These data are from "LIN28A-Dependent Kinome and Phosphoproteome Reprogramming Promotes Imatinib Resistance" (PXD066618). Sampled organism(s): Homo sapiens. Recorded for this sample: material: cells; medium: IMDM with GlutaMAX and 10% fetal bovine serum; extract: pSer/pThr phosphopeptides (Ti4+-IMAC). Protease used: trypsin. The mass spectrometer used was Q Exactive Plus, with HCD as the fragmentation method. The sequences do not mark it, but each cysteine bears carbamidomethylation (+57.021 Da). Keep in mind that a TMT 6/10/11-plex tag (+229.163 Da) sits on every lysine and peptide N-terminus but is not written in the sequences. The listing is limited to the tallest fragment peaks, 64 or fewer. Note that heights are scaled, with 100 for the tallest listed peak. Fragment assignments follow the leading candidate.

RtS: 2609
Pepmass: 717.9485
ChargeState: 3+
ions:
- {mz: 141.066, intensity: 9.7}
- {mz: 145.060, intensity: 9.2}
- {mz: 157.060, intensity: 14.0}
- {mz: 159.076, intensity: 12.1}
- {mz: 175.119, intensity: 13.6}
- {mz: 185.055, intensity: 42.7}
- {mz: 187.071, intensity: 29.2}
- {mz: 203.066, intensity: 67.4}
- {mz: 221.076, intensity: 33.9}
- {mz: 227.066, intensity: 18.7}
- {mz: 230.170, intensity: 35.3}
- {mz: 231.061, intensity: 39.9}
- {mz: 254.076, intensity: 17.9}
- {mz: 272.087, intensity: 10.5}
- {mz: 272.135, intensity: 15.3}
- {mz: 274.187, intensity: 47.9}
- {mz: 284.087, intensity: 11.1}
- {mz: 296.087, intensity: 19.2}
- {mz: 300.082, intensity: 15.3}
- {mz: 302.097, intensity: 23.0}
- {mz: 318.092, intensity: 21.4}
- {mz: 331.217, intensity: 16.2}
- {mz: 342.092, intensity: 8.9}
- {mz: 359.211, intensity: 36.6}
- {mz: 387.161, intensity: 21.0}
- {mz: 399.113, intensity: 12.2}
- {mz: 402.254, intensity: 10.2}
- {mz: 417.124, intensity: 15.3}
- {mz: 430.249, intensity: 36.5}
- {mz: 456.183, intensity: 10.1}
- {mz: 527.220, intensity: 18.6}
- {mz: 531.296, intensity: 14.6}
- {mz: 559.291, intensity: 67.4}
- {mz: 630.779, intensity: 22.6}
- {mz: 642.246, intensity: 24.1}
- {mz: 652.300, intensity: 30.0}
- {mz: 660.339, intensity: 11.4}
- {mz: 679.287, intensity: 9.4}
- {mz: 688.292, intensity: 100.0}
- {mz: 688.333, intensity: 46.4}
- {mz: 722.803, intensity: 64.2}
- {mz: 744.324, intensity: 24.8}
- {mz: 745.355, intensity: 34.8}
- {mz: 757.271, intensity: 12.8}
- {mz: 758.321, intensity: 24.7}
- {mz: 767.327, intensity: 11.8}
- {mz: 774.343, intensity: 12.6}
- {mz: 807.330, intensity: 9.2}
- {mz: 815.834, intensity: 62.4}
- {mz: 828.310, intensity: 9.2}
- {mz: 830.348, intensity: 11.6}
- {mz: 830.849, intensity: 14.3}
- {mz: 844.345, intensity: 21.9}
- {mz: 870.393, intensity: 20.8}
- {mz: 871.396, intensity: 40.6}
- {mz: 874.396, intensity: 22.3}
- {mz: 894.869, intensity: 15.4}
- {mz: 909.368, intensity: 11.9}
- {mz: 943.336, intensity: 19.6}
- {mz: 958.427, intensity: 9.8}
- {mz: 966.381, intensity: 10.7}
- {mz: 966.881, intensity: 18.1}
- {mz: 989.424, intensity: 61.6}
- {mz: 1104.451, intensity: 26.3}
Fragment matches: [(221.076, "y2 +DS"), (359.211, "b1 +E"), (430.249, "b2 +A"), (559.291, "b3 +E"), (688.333, "b4 +E"), (745.355, "b5 +G"), (874.396, "b6 +E"), (989.424, "b7 +D"), (1104.451, "b8 +D"), (630.779, "b9++ +R"), (688.292, "b10++ +D"), (767.327, "b12++ +SA"), (815.834, "b13++ +N(-nh3)"), (844.345, "b14++ +G"), (966.381, "b16++ +ED"), (203.066, "y2-H2O"), (318.092, "y3-H2O"), (679.287, "b10-H2O++"), (722.803, "b11-H2O++"), (758.321, "b12-H2O++"), (331.217, "a1"), (402.254, "a2"), (531.296, "a3"), (660.339, "a4"), (141.066, "internal SA-H2O"), (159.076, "internal SA"), (187.071, "internal EG"), (231.061, "internal DD"), (272.135, "internal DR"), (284.087, "internal N(-nh3)GE"), (302.097, "internal GED"), (387.161, "internal DDR"), (399.113, "internal N(-nh3)GED"), (417.124, "internal GEDD"), (230.170, "whole tag"), (966.881, "b16++ iso1")]
Best candidate: EAEEGEDDRDSAN(-nh3)GEDDS - 75%
Observed mass: 2150.824 Da